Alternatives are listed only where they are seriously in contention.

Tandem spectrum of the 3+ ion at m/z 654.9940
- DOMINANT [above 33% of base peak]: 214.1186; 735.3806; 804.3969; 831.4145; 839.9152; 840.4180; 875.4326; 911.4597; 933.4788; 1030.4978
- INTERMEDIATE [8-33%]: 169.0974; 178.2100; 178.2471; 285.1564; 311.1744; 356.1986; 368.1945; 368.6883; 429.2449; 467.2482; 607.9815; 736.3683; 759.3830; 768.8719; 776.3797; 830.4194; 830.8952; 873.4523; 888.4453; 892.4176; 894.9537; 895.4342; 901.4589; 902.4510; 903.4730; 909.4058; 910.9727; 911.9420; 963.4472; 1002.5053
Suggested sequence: AAAAAAAQAADATAAAAREAAR plus a sodium ion in place of a proton (+21.982 Da), site not determined (low, 40%)
Labelled peaks: 840.4180 [y18(2+) 13C]; 839.9152 [y18(2+)]; 804.3969 [y17(2+)]; 214.1186 [b3]; 875.4326 [y19(2+)]; 768.8719 [y16(2+)]; 285.1564 [b4]; 759.3830 [b18(2+)]

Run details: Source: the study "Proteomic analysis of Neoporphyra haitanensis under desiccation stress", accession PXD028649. This sample is of Pyropia haitanensis origin. Experimental condition: material: thalli; treatment: desiccation to 5% relative water content. The protease here was trypsin. Acquisition details: instrument Orbitrap Fusion Lumos, fragmentation HCD.